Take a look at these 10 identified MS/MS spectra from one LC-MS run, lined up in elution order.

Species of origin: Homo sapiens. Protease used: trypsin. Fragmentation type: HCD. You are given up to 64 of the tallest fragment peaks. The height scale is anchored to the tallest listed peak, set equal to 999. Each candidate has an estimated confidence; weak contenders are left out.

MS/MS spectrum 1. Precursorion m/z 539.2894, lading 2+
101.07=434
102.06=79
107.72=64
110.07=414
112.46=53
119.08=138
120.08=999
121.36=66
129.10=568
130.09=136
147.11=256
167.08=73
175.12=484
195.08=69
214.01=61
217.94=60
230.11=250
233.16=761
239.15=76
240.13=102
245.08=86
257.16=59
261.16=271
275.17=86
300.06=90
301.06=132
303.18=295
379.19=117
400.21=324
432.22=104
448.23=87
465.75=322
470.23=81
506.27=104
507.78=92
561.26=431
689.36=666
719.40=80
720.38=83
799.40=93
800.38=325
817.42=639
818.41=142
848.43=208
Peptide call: FLQKEEQR 0.99
Fragment ions: 101.07 Q immonium; 102.06 E immonium; 120.08 F immonium; 175.12 y1; 233.16 a2; 261.16 b2; 303.18 y2; 400.21 y6-H2O 2+; 432.22 y3; 465.75 y7 2+; 561.26 y4; 689.36 y5; 799.40 y6-H2O; 800.38 y6-NH3; 817.42 y6

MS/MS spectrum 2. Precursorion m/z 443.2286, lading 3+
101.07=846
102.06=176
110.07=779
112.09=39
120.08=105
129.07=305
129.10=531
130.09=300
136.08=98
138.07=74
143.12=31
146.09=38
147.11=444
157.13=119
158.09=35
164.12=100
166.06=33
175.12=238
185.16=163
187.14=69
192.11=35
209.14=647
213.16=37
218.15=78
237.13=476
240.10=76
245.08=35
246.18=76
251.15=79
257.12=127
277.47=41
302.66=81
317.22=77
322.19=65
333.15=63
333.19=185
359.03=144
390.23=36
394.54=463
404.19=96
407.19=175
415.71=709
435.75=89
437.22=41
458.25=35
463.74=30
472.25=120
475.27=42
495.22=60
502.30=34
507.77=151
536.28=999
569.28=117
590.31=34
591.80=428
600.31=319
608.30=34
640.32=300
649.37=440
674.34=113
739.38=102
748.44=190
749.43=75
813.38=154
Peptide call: GAQGALPERDASR 0.99
Fragment ions: 101.07 a2; 102.06 E immonium; 112.09 R-NH3 immonium; 129.07 b2; 158.09 y1-NH3; 175.12 y1; 240.10 b3-NH3; 257.12 b3; 302.66 y5 2+; 333.19 y3; 407.19 y7-NH3 2+; 415.71 y7 2+; 463.74 y8-NH3 2+; 472.25 y8 2+; 507.77 y9 2+; 536.28 y10 2+; 591.80 y11-NH3 2+; 600.31 y11 2+; 813.38 y7-NH3

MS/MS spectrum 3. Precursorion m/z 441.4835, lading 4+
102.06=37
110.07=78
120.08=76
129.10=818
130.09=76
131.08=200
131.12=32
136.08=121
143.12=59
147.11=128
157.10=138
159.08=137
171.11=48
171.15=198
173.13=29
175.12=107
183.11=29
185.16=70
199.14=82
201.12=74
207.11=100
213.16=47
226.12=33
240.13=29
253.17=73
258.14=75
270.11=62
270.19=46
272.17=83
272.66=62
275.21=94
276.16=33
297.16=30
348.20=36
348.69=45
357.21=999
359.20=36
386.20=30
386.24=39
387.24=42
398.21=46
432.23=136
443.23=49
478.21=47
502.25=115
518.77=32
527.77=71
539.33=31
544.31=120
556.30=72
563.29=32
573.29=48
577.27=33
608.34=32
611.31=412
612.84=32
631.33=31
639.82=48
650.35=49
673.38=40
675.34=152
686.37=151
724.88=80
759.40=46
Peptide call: GVSAVAGPHDIGASPGDKK 0.99
Fragment ions: 110.07 H immonium; 129.10 a2; 130.09 y1-NH3; 147.11 y1; 157.10 b2; 226.12 b3-H2O; 240.13 VSA-H2O internal; 258.14 VSA internal; 270.11 PGD internal; 272.66 y5 2+; 275.21 y2; 297.16 b4-H2O; 398.21 PGDK internal; 544.31 y5; 611.31 y12 2+; 631.33 y6; 639.82 y13 2+; 675.34 y14 2+; 724.88 y15 2+; 759.40 y8

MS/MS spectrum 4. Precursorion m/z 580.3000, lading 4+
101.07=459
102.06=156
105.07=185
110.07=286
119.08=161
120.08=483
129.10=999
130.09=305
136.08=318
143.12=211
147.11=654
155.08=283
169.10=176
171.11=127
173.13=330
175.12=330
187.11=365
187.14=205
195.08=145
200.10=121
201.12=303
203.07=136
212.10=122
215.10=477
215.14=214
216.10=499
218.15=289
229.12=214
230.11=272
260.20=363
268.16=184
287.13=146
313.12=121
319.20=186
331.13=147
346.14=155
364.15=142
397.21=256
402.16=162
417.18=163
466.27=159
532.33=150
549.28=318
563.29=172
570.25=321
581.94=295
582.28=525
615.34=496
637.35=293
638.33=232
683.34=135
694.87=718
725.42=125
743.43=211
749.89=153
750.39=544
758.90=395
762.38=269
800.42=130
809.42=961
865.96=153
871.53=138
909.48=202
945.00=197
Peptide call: VDSQASITQDSDSIKKPEEIK 0.99
Fragment ions: 101.07 Q immonium; 102.06 E immonium; 129.10 y1-H2O; 130.09 y1-NH3; 147.11 y1; 173.13 SI-CO internal; 187.11 a2; 187.14 IT-CO internal; 200.10 QA internal; 201.12 SI internal; 203.07 DS internal; 212.10 TQ-H2O internal; 215.10 b2; 215.14 IT internal; 216.10 SQ internal; 230.11 TQ internal; 260.20 y2; 287.13 SQA internal; 313.12 DSQ-H2O internal; 331.13 DSQ internal; 402.16 DSQA internal; 570.25 b6-H2O; 615.34 y5; 637.35 y11 2+; 683.34 b7-H2O; 694.87 y12 2+; 725.42 y6-H2O; 743.43 y6; 749.89 y13-H2O 2+; 750.39 y13-NH3 2+; 758.90 y13 2+; 809.42 y14 2+; 865.96 y15 2+; 871.53 y7; 909.48 y16 2+; 945.00 y17 2+

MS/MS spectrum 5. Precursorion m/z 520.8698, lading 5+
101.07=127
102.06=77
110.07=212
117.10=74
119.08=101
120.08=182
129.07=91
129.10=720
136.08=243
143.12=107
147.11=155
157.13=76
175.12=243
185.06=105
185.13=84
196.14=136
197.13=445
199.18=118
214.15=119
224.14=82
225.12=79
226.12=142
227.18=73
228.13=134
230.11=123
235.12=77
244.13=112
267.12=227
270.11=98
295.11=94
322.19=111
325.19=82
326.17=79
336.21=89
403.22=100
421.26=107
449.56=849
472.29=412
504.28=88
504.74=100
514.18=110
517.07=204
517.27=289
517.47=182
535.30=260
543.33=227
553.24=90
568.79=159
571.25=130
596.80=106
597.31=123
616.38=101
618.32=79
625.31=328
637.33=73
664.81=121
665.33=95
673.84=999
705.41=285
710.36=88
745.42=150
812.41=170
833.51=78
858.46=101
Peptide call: QLTQTTHTDKVPGDEDKGINVFR isolated at M+1 0.90
Fragment ions: 101.07 a1; 102.06 E immonium; 110.07 H immonium; 120.08 F immonium; 175.12 y1; 197.13 VP internal; 214.15 a2; 224.14 b2-H2O; 225.12 b2-NH3; 228.13 IN internal; 230.11 TQ internal; 244.13 DK internal; 270.11 PGD internal; 322.19 y2; 325.19 b3-H2O; 326.17 b3-NH3; 421.26 y3; 449.56 y12 3+; 504.74 b9-H2O 2+; 514.18 PGDED internal; 517.07 prec-H2O 5+; 517.27 prec-NH3 5+; 517.47 prec-NH3 5+ isotope; 535.30 y4; 568.79 b10-H2O 2+; 596.80 y10 2+; 597.31 y16 3+; 618.32 b11-H2O 2+; 625.31 y11 2+; 665.33 y12-NH3 2+; 673.84 y12 2+; 705.41 y6; 710.36 y19 3+

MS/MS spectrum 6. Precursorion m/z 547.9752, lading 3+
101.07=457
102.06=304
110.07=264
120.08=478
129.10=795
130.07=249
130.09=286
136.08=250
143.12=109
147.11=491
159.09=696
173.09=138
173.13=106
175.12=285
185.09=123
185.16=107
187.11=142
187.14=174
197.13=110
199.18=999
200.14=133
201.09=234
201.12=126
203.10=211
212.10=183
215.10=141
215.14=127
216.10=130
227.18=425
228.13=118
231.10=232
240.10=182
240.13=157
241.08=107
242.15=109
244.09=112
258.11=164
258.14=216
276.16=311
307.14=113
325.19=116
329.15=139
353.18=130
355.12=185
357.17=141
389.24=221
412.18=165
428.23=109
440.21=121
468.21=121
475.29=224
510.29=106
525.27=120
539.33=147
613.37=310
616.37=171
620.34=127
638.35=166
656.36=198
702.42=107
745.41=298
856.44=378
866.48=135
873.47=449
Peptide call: LIAEQTLQENLIEK 0.99
Fragment ions: 101.07 Q immonium; 102.06 E immonium; 129.10 y1-H2O; 130.09 y1-NH3; 147.11 y1; 199.18 a2; 227.18 b2; 258.14 y2-H2O; 276.16 y2; 329.15 AEQ internal; 357.17 ENL internal; 389.24 y3; 428.23 y7-H2O 2+; 616.37 y5; 638.35 b6-H2O; 656.36 b6; 745.41 y6; 856.44 y7-NH3; 873.47 y7

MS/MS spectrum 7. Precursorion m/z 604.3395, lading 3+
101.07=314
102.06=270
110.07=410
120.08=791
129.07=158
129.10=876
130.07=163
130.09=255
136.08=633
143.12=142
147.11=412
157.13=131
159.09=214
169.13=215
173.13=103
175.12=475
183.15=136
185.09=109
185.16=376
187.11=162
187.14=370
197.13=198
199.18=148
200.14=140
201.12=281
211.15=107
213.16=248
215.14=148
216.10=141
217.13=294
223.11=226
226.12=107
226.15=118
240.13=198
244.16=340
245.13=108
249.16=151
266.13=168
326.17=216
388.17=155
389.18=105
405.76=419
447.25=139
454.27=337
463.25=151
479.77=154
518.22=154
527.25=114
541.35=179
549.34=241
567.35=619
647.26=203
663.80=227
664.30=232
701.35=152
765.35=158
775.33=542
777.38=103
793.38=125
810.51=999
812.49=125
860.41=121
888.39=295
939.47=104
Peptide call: PFGSEEQLLPVEKLPK 0.99
Fragment ions: 101.07 Q immonium; 102.06 E immonium; 120.08 F immonium; 129.10 y1-H2O; 130.09 y1-NH3; 147.11 y1; 217.13 a2; 226.15 y2-H2O; 244.16 y2; 245.13 b2; 326.17 PVE internal; 389.18 b4; 405.76 y7 2+; 454.27 PVEK internal; 518.22 b5; 567.35 PVEKL internal; 647.26 b6; 775.33 b7; 810.51 y7; 860.41 a8; 888.39 b8

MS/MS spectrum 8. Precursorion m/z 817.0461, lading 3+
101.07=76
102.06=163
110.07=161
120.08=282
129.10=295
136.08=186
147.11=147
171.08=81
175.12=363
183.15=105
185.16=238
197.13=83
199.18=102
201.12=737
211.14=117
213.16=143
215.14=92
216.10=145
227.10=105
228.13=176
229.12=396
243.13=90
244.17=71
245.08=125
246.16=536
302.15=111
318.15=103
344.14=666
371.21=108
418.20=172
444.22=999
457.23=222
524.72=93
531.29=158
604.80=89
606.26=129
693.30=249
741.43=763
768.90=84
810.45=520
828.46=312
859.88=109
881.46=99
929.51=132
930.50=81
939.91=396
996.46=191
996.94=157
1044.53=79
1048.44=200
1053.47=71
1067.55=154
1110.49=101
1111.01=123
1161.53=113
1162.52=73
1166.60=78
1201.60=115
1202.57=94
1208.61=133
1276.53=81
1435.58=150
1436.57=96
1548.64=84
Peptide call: ASYHFSPEELDEN[+0.9840]TSPLLGDAR 0.99
Fragment ions: 102.06 E immonium; 110.07 H immonium; 120.08 F immonium; 136.08 Y immonium; 175.12 y1; 246.16 y2; 371.21 y7 2+; 418.20 y4; 524.72 b9 2+; 531.29 y5; 606.26 b5; 693.30 b6; 741.43 y7; 810.45 y8-H2O; 828.46 y8; 929.51 y9; 1044.53 y10; 1048.44 b9; 1161.53 b10; 1276.53 b11

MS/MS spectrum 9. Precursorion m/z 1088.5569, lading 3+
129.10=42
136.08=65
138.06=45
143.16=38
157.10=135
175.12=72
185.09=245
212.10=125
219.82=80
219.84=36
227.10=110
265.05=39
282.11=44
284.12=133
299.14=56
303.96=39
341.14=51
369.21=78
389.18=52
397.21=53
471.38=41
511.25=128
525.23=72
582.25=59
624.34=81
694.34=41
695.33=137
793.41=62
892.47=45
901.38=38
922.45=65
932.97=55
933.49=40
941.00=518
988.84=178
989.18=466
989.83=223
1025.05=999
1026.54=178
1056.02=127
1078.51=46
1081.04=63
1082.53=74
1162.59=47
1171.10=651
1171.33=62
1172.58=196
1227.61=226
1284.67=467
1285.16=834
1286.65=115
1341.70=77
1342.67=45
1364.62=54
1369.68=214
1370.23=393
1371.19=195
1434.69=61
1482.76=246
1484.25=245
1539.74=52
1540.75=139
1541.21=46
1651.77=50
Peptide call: SPNPEGINIYEPAPPTGPTQRPLETLGNFR isolated at M+1 0.90
Fragment ions: 136.08 Y immonium; 157.10 a2; 175.12 y1; 185.09 b2; 212.10 PN internal; 227.10 PE internal; 282.11 b3-NH3; 284.12 PEG internal; 299.14 b3; 341.14 NPE internal; 397.21 PEGI internal; 511.25 PEGIN internal; 525.23 b5; 582.25 b6; 624.34 PEGINI internal; 695.33 b7; 892.47 y16 2+; 922.45 b9; 941.00 y17 2+; 1025.05 y19 2+; 1081.04 y20-NH3 2+; 1082.53 prec-NH3 3+; 1162.59 y21-NH3 2+; 1171.10 y21 2+; 1284.67 y23 2+; 1285.16 y23 2+ isotope; 1482.76 y27 2+

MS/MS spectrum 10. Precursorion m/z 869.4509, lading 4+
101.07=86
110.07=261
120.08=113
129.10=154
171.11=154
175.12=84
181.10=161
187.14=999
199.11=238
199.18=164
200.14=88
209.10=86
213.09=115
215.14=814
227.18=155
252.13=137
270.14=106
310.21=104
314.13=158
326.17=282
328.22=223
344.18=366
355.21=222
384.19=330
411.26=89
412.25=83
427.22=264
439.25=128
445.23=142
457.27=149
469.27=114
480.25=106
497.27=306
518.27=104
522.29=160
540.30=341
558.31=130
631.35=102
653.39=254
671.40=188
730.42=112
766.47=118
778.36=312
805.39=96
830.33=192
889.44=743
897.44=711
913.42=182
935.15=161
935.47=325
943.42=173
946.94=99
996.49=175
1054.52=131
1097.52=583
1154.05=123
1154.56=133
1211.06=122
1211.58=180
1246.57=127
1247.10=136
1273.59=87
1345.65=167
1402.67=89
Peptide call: TLETLLLPTANISDVDPAHAQHYQDVLYHAK isolated at M+1 0.90
Fragment ions: 101.07 Q immonium; 110.07 H immonium; 129.10 y1-H2O; 171.11 PT-CO internal; 181.10 PT-H2O internal; 187.14 a2; 199.11 PT internal; 199.18 LL-CO internal; 200.14 y2-H2O; 209.10 AH internal; 213.09 DP internal; 215.14 b2; 227.18 LL internal; 252.13 PTA-H2O internal; 270.14 PTA internal; 310.21 TLL-H2O internal; 326.17 b3-H2O; 328.22 TLL internal; 344.18 b3; 355.21 y3; 384.19 PTAN internal; 427.22 b4-H2O; 445.23 b4; 457.27 LETL internal; 497.27 PTANI internal; 518.27 y4; 540.30 b5-H2O; 558.31 b5; 631.35 y5; 653.39 b6-H2O; 671.40 b6; 730.42 y6; 766.47 b7-H2O; 805.39 y13 2+; 889.44 y15 2+; 897.44 y24 3+; 935.15 y25 3+; 946.94 y16 2+; 996.49 y17 2+; 1097.52 y19 2+; 1154.05 y20 2+; 1211.06 y21 2+; 1345.65 y24 2+